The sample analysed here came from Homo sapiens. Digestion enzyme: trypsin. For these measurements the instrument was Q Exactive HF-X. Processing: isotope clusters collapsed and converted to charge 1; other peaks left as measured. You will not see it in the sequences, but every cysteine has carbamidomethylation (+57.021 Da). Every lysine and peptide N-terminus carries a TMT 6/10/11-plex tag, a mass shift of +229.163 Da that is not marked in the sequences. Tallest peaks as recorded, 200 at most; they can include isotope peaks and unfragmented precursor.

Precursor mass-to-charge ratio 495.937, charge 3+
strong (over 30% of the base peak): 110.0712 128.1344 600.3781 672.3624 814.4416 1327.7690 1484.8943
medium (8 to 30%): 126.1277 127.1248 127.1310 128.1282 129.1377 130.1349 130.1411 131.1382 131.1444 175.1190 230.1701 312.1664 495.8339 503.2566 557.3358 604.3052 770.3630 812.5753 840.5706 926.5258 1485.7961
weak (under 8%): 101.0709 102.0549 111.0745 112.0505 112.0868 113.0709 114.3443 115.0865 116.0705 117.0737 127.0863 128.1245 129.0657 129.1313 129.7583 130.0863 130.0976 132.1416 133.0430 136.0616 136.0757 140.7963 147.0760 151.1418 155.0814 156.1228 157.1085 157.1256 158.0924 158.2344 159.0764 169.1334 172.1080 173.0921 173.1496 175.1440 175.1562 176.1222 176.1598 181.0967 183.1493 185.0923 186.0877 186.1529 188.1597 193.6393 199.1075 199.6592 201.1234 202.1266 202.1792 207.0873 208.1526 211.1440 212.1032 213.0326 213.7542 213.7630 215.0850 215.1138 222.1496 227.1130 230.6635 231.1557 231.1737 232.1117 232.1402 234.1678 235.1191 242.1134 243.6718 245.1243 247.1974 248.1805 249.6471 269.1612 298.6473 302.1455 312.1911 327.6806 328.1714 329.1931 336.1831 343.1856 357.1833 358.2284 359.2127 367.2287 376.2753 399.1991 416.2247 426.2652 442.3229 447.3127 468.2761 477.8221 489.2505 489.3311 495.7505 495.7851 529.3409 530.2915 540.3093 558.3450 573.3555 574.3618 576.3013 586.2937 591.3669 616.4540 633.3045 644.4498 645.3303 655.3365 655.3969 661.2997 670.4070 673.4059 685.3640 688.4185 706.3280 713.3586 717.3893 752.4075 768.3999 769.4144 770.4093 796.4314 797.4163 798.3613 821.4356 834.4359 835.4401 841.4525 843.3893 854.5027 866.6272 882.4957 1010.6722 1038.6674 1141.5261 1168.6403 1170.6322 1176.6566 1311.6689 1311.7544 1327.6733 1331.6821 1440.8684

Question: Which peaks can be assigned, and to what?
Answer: y1 +R (175.1190), y2 +G (232.1402), y3 +P (329.1931), y4 +S (416.2247), y5 +S (503.2566), y6 +T (604.3052), y7 +L (717.3893), y8 +P (814.4416), b1++ +R (193.6393), b2++ +G (222.1496), b3 +N (557.3358), b4 +D (672.3624), b5 +P (769.4144), b6 +L (882.4957), y1-H2O (157.1085), y1-NH3 (158.0924), y2-NH3 (215.1138), y3-NH3 (312.1664), y4-NH3 (399.1991), y6-H2O (586.2937), y8-H2O (796.4314), y8-NH3 (797.4163), b2-NH3 (426.2652), b3-NH3 (540.3093), b4-NH3 (655.3365), b4-H2O++ (327.6806), b4-NH3++ (328.1714), a3 (529.3409), a6 (854.5027), p (1485.7961), internal SPG (242.1134), internal PLT (312.1911), immonium R-NH3 (112.0868), cleaved tag (230.1701), reporter (126.1277), reporter (127.1248), reporter (127.1310), reporter (128.1245), reporter (128.1282), reporter (128.1344), reporter (129.1313), reporter (129.1377), reporter (130.1349), reporter (130.1411), reporter (131.1382), reporter (131.1444), reporter isotope (132.1416), y1 isotope (176.1222), cleaved tag isotope (231.1737)

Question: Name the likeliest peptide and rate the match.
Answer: RGNDPLTSSPGR
Reliability: near certain

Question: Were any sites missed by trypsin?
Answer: 1 (after R1).

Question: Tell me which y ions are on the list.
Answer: y1, y2, y3, y4, y5, y6, y7 and y8.

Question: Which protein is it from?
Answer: DNA replication licensing factor MCM2 (MCM2, P49736), residues 19 to 30.

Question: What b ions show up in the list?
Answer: b1, b2, b3, b4, b5 and b6.